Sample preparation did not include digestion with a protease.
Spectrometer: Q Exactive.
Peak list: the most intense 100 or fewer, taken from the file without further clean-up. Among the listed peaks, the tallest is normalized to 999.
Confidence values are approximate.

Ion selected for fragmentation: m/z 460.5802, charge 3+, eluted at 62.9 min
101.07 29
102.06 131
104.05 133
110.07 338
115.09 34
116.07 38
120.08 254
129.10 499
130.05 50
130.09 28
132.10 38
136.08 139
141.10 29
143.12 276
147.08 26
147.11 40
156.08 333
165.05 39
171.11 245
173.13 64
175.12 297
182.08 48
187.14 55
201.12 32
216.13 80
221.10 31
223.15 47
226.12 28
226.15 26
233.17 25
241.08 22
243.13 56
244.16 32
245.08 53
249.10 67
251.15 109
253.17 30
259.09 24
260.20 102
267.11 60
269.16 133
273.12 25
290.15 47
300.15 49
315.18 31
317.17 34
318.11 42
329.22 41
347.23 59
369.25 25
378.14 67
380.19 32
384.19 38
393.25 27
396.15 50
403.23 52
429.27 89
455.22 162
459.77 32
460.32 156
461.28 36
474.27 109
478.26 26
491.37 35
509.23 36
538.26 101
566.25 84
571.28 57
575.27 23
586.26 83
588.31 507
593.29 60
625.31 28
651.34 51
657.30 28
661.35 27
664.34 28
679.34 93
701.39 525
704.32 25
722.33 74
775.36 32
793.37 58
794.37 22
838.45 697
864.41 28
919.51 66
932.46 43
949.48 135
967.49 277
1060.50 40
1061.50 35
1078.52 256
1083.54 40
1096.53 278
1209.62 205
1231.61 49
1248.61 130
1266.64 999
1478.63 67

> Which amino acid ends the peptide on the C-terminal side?
R = arginine.

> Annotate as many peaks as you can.
102.06: immonium E | 110.07: immonium H | 143.12: a2 | 171.11: b2 | 175.12: y1 | 223.15: int(HL-CO) | 241.08: int(EE-H2O) | 243.13: int(LE) | 249.10: int(EH-H2O) | 251.15: int(HL) | 259.09: int(EE) | 267.11: int(EH) | 273.12: y2-NH3 | 290.15: y2 | 300.15: int(GLE) | 378.14: int(EEH-H2O) | 380.19: int(EHL) | 396.15: int(EEH) | 403.23: y3 | 474.27: y4 | 509.23: int(LEEH) | 571.28: y5-NH3 | 588.31: y5 | 625.31: y11-NH3++ | 651.34: a6 | 679.34: b6 | 701.39: y6 | 838.45: y7 | 949.48: y8-H2O | 967.49: y8 | 1078.52: y9-H2O | 1096.53: y9 | 1209.62: y10 | 1266.64: y11

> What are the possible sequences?
IGLEEHLNALDR
Match confidence: 0.99